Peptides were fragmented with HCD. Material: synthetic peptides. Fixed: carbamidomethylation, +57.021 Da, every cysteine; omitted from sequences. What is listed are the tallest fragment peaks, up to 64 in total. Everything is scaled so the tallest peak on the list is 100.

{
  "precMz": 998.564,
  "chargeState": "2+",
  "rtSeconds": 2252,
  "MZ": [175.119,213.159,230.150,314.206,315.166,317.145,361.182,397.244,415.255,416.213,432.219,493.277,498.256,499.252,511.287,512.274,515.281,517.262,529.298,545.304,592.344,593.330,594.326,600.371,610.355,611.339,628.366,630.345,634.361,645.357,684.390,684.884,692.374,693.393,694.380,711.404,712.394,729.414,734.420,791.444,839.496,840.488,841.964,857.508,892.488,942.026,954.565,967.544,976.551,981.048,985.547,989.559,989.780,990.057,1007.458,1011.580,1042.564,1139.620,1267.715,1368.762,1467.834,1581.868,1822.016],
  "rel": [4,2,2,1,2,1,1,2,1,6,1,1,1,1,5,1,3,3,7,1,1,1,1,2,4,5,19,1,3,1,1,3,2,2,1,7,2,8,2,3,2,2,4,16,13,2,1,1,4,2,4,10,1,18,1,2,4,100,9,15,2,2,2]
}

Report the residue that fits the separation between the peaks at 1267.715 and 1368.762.
A residue mass of 101.048, that of threonine (T), matches the observed gap of 101.047.

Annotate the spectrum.
y1 +R 175.119
y3 +GE 361.182
y4 +A 432.219
y5 +L 545.304
y6 +F 692.374
y7 +V 791.444
y9 +PP 985.547
y9++ 493.277
y10 +G 1042.564
y11 +P 1139.620
y12 +K 1267.715
y12++ 634.361
y13 +T 1368.762
y13++ 684.884
y14 +V 1467.834
y14++ 734.420
y15 +N 1581.868
y16++ +T 841.964
y17++ +T 892.488
y18++ +V 942.026
b2 +IV 213.159
b3 +T 314.206
b4 +T 415.255
b5 +N 529.298
b6 +V 628.366
b7 +T 729.414
b8 +K 857.508
b9 +P 954.565
b10 +G 1011.580
b18 1822.016
y9-H2O 967.544
b4-H2O 397.244
b5-H2O 511.287
b5-NH3 512.274
b6-H2O 610.355
b6-NH3 611.339
b7-H2O 711.404
b7-NH3 712.394
b8-H2O 839.496
b8-NH3 840.488
a6 600.371
p-H2O++ 989.559
p-NH3++ 990.057
internal TK 230.150
internal TNV 315.166
internal TTN 317.145
internal VTTN 416.213

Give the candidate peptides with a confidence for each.
IVTTNVTKPGPPVFLAGER (confidence 99%)

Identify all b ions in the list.
b2, b3, b4, b5, b6, b7, b8, b9, b10 and b18.

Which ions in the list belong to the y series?
y1, y3, y4, y5, y6, y7, y9, y10, y11, y12, y13, y14, y15, y16, y17 and y18.